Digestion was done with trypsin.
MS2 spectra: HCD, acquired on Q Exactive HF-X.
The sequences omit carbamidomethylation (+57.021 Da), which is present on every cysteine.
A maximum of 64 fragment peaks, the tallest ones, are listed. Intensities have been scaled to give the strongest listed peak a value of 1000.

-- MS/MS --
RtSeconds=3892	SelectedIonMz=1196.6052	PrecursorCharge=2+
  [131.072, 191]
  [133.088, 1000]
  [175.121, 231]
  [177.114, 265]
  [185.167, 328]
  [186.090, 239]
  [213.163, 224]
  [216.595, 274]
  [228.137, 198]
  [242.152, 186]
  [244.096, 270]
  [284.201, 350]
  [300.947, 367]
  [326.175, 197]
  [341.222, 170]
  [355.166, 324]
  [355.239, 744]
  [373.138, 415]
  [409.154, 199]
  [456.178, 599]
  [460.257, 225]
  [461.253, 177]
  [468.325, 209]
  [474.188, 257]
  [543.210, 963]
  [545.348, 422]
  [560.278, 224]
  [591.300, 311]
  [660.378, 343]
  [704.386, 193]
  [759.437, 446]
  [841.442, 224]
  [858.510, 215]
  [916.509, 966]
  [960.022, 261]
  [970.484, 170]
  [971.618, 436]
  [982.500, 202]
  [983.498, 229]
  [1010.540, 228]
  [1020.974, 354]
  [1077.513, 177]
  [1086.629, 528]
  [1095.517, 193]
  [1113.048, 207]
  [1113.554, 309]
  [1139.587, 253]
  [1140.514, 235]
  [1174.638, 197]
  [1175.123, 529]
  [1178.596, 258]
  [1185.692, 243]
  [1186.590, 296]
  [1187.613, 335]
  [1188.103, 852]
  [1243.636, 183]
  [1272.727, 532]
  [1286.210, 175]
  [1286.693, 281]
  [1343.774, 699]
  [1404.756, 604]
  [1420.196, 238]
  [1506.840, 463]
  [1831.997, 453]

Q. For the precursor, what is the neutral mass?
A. Evaluating 2 × (m/z − 1.00728) gives 2391.196 Da.

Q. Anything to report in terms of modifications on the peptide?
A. Yes. Present: carbamylation on the N-terminus.

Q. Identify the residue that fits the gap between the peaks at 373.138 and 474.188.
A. Peak-to-peak difference 101.050; matches threonine (T), residue mass 101.048.

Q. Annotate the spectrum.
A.
- y1, 175.121
- y4, 545.348
- y5, 660.378
- y6, 759.437
- y7, 858.510
- y8, 971.618
- y9, 1086.629
- y10, 1185.692
- y11, 1272.727
- y12, 1343.774
- y13, 1506.840
- y16, 1831.997
- y16(2+), 916.509
- y17(2+), 960.022
- y18(2+), 1010.540
- y20(2+), 1139.587
- b2, 244.096
- b3, 373.138
- b4, 474.188
- b4-H2O, 456.178
- b5-H2O, 543.210
- prec-H2O(2+), 1187.613
- prec-NH3(2+), 1188.103
- int. LV-CO, 185.167
- int. LV, 213.163
- int. PDL, 326.175
- int. PDLYA, 560.278

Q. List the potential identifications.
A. (+43.01)-AEETSPDLYASVDLVVDKLER (prob. 0.90)

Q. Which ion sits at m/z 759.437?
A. Peak at m/z 759.437, assigned y6: the last 6 residues (VDKLER), charge 1+.